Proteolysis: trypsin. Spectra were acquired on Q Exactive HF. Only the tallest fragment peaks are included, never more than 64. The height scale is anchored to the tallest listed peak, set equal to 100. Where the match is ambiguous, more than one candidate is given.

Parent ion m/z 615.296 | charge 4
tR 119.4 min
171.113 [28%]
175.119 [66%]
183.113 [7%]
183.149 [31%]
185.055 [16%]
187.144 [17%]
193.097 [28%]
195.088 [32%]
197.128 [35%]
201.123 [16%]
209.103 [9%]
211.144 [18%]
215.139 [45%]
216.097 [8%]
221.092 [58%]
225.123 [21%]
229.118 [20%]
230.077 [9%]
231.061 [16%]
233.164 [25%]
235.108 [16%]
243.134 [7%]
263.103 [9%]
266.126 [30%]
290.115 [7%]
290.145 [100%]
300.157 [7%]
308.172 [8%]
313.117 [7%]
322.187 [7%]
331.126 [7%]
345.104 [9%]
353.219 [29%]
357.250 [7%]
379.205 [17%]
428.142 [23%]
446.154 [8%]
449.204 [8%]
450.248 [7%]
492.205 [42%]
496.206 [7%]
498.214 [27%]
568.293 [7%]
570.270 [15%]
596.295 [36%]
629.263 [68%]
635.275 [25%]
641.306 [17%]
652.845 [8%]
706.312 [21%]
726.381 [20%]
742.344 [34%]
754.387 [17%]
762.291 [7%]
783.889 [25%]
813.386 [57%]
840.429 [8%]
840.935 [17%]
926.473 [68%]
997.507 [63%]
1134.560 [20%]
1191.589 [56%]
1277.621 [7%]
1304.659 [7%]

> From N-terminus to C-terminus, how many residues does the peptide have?
22 residues.

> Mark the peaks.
[(175.119, "y1 +R"), (290.145, "y2 +D"), (492.205, "y4 +SD"), (629.263, "y5 +H"), (742.344, "y6 +L"), (813.386, "y7 +A"), (926.473, "y8 +L"), (997.507, "y9 +A"), (1134.560, "y10 +H"), (1191.589, "y11 +G"), (596.295, "y11++"), (1304.659, "y12 +I"), (652.845, "y12++"), (726.381, "y13++ +F"), (783.889, "y14++ +D"), (840.429, "y15++ +I"), (221.092, "b2 +YG"), (449.204, "b4 +LD"), (762.291, "b7-NH3"), (193.097, "a2"), (171.113, "int. GL"), (187.144, "int. TI-CO"), (195.088, "int. GH"), (197.128, "int. TI-H2O"), (201.123, "int. LD-CO"), (209.103, "int. HA"), (215.139, "int. TI"), (216.097, "int. NT"), (229.118, "int. LD"), (230.077, "int. DN"), (231.061, "int. DD"), (235.108, "int. DF-CO"), (263.103, "int. DF"), (266.126, "int. GHA"), (308.172, "int. IGH"), (313.117, "int. DNT-H2O"), (322.187, "int. HAL"), (331.126, "int. DNT"), (345.104, "int. DDN"), (446.154, "int. DDNT")]

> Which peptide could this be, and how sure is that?
YGLDDNTIDFIGHALALHSDDR 99%